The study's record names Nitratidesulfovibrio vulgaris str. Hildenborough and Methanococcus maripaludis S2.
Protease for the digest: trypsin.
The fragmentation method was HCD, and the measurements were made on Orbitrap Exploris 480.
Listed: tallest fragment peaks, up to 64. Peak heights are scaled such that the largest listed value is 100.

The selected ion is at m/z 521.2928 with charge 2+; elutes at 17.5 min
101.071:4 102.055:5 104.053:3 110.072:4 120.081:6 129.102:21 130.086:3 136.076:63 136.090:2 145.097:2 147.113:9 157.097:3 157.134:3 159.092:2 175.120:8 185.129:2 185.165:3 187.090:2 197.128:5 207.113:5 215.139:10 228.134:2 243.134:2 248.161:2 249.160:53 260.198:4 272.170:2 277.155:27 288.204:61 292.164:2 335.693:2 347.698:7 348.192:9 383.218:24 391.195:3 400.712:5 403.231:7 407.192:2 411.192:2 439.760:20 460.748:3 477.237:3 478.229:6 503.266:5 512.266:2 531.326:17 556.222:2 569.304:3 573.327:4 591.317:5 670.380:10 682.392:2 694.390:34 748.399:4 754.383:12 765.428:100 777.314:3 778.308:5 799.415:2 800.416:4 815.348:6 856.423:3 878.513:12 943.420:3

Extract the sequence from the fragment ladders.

Precursor m/z = 521.2928, charge = 2+, neutral mass = 1040.571 Da.

From the C-terminus, the y series, with water plus one proton (19.018) as its origin:
y1 175.120: +156.102 = R
y2 288.204: +113.084 = L/I
y3 403.231: +115.027 = D
y4 531.326: +128.095 = K
y5 694.390: +163.064 = Y
y6 765.428: +71.038 = A
y7 878.513: +113.085 = L/I
Step from the last y ion to MH+: 163.07 = Y

Stepping through the b ions from the N-terminus, beginning from a proton (1.007):
b2 277.155: +276.148 = maybe L/I + Y; order not shown
b3 348.192: +71.037 = A
b? 754.383: +406.191 = a stretch of undetermined residues
What remains between the final b ion and the whole peptide (MH+, less water)? 269.18 = maybe L/I + R; order not shown

Matched peptide: YLAYKDLR. Calculated mass: 1040.565 Da. These steps cannot tell L from I.

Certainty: very strong, 99%
Labelled peaks: {"765.428": "y6", "136.076": "immonium Y", "288.204": "y2", "249.160": "a2", "694.390": "y5", "277.155": "b2", "383.218": "y6++", "439.760": "y7++", "531.326": "y4", "878.513": "y7", "754.383": "b6", "348.192": "b3", "175.120": "y1", "347.698": "y5++", "403.231": "y3", "478.229": "int AYKD", "748.399": "y6-NH3", "157.134": "int LA-CO", "292.164": "int YK", "185.129": "int LA", "407.192": "int YKD"}